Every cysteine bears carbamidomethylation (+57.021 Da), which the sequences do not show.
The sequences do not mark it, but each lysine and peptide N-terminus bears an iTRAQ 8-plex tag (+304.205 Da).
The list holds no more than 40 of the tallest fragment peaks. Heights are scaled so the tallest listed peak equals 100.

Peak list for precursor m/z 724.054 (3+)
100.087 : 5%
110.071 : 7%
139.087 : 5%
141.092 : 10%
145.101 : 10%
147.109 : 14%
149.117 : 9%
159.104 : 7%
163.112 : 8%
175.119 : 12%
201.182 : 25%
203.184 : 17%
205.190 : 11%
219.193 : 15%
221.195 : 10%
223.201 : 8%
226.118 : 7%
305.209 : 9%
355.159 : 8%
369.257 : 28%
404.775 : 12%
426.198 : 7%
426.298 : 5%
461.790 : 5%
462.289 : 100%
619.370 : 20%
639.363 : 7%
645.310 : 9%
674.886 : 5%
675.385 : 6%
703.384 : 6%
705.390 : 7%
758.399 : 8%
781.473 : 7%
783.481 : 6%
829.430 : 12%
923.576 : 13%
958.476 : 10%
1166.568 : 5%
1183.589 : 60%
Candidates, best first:
#1 KADPQEAINCLM[Oxidation]R, 0.99
Modifications: oxidation on M12; Calculated monoisotopic mass: 2169.1496 Da; Matched intensity: 57%; Backbone bonds with an ion: 7 of 12; Neutral mass: 2169.140 Da; Residues whose order the peaks leave open: P4-E6, N9-M12
Matched peaks: y1 175.119, whole tag 305.209, y5++ 355.159, b1++ 369.257, b2++ 404.775, int. PQEA 426.198, b3++ 462.289, b6++ 639.363, y5-CH4SO 645.310, b7++ 674.886, b7++ isotope 675.385, y6-CH4SO 758.399, y7-CH4SO 829.430, b3 923.576, y8-CH4SO 958.476, y10-CH4SO 1183.589

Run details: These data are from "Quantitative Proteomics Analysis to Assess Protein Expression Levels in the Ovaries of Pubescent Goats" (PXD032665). The biological material was derived from Capra hircus. Sample conditions: strain: Anhui white goat; material: ovary; itraq mix: prepubertal and pubertal ovaries. Proteolysis was carried out with trypsin. The experiment used Q Exactive HF as its mass spectrometer.